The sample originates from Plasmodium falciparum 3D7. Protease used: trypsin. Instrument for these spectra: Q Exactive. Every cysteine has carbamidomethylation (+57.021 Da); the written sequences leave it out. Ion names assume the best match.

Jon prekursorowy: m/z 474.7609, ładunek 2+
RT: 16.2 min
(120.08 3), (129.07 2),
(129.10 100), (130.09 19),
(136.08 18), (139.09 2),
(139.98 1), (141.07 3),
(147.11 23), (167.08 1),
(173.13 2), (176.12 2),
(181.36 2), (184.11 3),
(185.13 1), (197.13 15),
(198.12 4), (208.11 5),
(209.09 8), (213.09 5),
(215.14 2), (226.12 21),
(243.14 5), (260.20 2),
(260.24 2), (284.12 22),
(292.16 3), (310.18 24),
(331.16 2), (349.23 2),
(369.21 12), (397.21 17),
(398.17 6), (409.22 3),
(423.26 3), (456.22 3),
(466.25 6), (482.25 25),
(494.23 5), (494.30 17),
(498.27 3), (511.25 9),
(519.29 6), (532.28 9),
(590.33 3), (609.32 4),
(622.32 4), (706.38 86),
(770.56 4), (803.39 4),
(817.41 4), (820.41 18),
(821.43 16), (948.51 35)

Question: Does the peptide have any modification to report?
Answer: None.

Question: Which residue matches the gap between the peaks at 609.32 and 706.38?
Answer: Observed 97.06, residue mass 97.05, matched to proline (P).

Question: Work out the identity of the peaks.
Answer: 147.11 (y(1) +K), 310.18 (y(2) +Y), 423.26 (y(3) +I), 494.30 (y(4) +A), 609.32 (y(5) +D), 706.38 (y(6) +P), 820.41 (y(7) +N), 243.14 (b(2) +KN), 129.10 (y(1)-18), 130.09 (y(1)-17), 292.16 (y(2)-18), 803.39 (y(7)-17), 226.12 (b(2)-17), 622.32 (b(6)-17), 466.25 (prec-17^2+), 948.51 (prec), 185.13 (AI internal), 213.09 (PD internal), 284.12 (PDA internal), 397.21 (PDAI internal), 398.17 (NPDA internal), 136.08 (imm(Y))

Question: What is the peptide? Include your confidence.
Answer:
1) KNPDAIYK [0.99]